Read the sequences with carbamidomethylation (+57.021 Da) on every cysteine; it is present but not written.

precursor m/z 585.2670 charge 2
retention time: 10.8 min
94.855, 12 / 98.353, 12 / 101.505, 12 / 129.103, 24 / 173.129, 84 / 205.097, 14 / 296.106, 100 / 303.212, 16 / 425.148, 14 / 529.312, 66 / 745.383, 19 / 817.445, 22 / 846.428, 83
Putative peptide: CYTTDPEKR (0.99)
Mods: only the fixed ones | Elemental formula: C48H76N14O18S | Monoisotopic mass: 1168.5183 Da | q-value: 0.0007 | Source protein: Plasminogen (PLG, P00747) | Protein's organism: Homo sapiens
Annotated peaks:
296.106 → a2
303.212 → y2
425.148 → b3
529.312 → y4
745.383 → y6
846.428 → y7

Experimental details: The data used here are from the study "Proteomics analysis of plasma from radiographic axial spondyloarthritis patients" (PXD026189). Organism: Homo sapiens. The sample: material: depleted plasma; treatment: adalimumab; clinical group: axial spondyloarthritis, responder. The proteins had been digested by trypsin. Spectra were acquired on Q Exactive HF.